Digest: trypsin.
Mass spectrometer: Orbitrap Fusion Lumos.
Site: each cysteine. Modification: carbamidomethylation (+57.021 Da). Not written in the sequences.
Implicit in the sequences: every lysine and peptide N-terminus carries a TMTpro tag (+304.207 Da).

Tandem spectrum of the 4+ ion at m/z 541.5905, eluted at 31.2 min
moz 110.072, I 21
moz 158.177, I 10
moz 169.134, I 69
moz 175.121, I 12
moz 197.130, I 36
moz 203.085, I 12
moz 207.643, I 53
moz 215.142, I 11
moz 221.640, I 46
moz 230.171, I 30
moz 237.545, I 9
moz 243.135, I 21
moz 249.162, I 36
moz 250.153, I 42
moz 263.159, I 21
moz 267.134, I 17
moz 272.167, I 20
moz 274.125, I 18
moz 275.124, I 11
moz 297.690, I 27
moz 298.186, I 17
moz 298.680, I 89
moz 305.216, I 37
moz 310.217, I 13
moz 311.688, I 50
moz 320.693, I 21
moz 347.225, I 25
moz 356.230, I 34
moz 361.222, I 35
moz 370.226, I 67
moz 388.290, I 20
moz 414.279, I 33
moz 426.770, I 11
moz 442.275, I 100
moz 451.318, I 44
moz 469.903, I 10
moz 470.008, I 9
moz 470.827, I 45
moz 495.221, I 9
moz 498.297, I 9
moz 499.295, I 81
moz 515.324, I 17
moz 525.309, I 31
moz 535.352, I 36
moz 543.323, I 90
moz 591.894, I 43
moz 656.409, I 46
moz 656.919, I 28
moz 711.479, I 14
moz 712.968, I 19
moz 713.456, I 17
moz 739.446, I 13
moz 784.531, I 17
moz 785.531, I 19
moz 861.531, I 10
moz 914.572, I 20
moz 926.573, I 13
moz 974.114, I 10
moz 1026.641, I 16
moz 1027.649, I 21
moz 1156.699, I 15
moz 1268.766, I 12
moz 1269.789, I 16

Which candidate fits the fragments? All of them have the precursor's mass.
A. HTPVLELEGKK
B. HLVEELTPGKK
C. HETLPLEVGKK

The answer is A. Series b and y, matched ions: 14 for A, 5 for B and 6 for C.

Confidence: 99%
Fragment annotation: 442.275 is b1+, 543.323 is b2+, 169.134 is internal PV-CO, 370.226 is b4++, 311.688 is b3-H2O++, 221.640 is b1++, 656.409 is y6++, 470.827 is y3++, 451.318 is y1+, 591.894 is y5++, 305.216 is intact tag, 535.352 is y4++, 197.130 is internal PV, 361.222 is b4-H2O++, 414.279 is a1+, 525.309 is b2-H2O+, 110.072 is immonium H, 263.159 is b2-H2O++, 243.135 is internal LE, 320.693 is b3++, 272.167 is b2++, 515.324 is a2+, 739.446 is b4+, 215.142 is internal LE-CO, 426.770 is b5++, 861.531 is y10++